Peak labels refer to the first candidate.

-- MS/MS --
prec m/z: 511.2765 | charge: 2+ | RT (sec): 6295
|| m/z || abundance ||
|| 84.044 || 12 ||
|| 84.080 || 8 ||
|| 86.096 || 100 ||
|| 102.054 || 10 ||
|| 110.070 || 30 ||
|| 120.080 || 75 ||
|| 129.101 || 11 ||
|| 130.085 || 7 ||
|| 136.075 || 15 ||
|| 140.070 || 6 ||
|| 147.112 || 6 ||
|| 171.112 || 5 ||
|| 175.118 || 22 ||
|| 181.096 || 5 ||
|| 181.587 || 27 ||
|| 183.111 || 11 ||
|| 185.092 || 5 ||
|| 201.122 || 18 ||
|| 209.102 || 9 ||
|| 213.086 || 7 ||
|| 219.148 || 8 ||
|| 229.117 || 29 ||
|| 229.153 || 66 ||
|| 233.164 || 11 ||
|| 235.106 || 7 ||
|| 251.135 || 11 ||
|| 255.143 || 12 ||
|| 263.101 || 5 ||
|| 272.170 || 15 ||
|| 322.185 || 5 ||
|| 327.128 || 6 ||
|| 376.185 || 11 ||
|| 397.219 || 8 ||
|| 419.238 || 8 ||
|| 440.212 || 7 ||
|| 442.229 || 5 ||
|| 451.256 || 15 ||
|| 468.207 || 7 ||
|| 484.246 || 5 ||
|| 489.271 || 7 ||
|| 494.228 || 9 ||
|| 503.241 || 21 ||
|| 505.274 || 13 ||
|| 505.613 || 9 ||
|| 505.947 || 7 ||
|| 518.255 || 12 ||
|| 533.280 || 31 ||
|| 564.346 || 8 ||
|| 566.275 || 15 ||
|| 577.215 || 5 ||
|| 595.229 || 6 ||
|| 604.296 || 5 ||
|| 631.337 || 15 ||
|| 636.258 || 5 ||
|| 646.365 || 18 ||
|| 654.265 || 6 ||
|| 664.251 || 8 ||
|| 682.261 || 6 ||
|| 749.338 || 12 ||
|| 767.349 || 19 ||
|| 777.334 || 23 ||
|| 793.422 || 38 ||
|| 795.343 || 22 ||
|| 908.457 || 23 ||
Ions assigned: 86.096 -> immonium L/I | 120.080 -> immonium F | 533.280 -> y4+ | 229.117 -> b2+ | 908.457 -> y7+ | 175.118 -> y1+ | 646.365 -> y5+ | 201.122 -> a2+ | 272.170 -> y2+ | 255.143 -> y2-NH3+ | 376.185 -> b3+ | 419.238 -> y3+ | 397.219 -> y6++ | 489.271 -> b4+ | 235.106 -> internal DF-CO | 263.101 -> internal DF
Rank 1: IDFLNFPR - firm
Mods: none
Monoisotopic mass: 1020.5393 Da
Precursor mass error: -0.8 ppm
Intensity explained: 40%
Cleavages seen: 7 of 7
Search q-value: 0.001
Protein: Apolipoprotein B-100 (APOB, P04114)
Species: Homo sapiens
Measured neutral mass: 1020.538 Da
Termini: one end was not made by the enzyme
Order taken from the database: none

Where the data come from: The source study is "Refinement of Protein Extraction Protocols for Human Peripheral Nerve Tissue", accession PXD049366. Taxonomy: Homo sapiens. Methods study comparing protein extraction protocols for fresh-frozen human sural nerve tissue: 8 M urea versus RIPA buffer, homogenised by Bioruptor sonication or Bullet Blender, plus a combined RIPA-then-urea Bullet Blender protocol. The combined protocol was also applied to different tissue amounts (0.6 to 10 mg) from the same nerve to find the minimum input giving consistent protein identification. Conditions of this sample: material: sural nerve tissue, fresh frozen; extract: RIPA buffer then 8 M urea, Bullet Blender; dose: 10000 µg tissue. The proteins underwent trypsin digestion. Instrument used: Orbitrap Eclipse. Fragmentation used: HCD.